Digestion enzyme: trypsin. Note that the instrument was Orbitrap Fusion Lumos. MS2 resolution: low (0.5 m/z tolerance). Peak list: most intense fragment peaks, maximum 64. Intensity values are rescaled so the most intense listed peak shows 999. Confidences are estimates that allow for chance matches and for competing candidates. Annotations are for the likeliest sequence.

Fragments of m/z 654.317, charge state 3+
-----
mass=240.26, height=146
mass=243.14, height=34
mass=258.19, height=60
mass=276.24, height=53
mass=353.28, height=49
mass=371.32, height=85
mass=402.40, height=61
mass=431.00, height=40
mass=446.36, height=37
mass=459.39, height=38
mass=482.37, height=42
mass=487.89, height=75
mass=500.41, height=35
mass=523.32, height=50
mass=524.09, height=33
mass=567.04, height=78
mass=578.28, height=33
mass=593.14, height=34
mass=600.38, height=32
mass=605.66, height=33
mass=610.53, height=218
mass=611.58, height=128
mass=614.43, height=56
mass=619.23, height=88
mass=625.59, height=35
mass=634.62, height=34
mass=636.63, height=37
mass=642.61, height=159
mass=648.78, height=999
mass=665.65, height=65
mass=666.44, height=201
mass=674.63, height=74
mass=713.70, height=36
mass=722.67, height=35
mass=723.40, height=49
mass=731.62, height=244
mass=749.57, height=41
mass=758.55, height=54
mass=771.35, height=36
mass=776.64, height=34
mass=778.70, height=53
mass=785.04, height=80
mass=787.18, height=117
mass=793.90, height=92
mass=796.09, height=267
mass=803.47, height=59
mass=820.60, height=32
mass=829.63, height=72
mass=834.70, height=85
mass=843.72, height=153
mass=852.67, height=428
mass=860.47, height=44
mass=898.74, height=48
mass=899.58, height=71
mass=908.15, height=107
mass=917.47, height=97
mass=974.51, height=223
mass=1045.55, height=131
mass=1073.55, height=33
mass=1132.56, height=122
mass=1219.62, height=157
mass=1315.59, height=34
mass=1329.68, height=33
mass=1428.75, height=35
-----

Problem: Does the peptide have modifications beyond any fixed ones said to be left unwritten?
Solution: Negative.

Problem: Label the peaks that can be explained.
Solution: {"b2-H2O": 240.26, "y2": 276.24, "b3-H2O": 353.28, "b3": 371.32, "y7++": 402.40, "y4": 446.36, "y9++": 459.39, "b4": 500.41, "y12++": 567.04, "y13++": 610.53, "b5": 614.43, "y6": 666.44, "y15++": 731.62, "b15++": 758.55, "b16-H2O++": 785.04, "y16-H2O++": 787.18, "b16++": 793.90, "y16++": 796.09, "y7": 803.47, "b17-H2O++": 834.70, "b17++ or y17-H2O++": 843.72, "y17++": 852.67, "y8": 860.47, "b18++": 908.15, "y9": 917.47, "y10": 974.51, "y11": 1045.55, "y12": 1132.56, "y13": 1219.62, "y14-H2O": 1329.68}

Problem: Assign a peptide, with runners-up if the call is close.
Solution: EKLENQSSAGGGHGYAVEK - very high, 99%

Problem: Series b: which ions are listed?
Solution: b3, b4, b5, b15, b16 and b18.

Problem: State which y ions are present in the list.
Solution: y2, y4, y6, y7, y8, y9, y10, y11, y12, y13, y15, y16 and y17.

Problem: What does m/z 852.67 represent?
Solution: Identity of m/z 852.67: y17++ - the last 17 residues (LENQSSAGGGHGYAVEK), charge 2+.

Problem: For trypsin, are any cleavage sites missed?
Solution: The enzyme failed to cut after K2, giving a count of 1.